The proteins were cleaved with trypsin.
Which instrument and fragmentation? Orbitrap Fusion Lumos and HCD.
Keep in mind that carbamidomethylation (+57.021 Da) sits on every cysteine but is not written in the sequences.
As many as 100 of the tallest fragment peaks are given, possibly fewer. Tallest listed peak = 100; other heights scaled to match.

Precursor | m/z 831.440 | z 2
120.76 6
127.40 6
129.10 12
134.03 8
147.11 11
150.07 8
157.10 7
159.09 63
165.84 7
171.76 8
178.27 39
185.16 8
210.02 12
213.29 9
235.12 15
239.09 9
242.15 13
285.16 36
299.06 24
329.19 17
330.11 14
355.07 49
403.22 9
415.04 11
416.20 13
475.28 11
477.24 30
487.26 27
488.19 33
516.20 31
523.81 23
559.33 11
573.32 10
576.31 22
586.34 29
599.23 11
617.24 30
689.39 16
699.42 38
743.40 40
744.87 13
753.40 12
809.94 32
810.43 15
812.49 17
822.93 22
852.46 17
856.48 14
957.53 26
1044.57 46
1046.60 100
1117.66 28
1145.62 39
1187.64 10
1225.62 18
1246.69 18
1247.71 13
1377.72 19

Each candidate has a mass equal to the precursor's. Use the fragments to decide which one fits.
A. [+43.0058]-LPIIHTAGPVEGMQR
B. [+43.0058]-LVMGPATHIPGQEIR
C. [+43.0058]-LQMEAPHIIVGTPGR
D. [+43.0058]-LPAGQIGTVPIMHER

[+43.0058]-LQMEAPHIIVGTPGR, listed as C.

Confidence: 0.85
Peaks accounted for: 1046.60 y10, 699.42 y7, 285.16 b2, 586.34 y6, 1117.66 y11, 487.26 y5, 523.81 y10²⁺, 822.93 precursor-NH3²⁺, 1377.72 y13, 1246.69 y12, 329.19 y3, 812.49 y8, 416.20 b3, 753.40 y14²⁺, 129.10 a1, 475.28 y9²⁺, 559.33 y11²⁺, 157.10 b1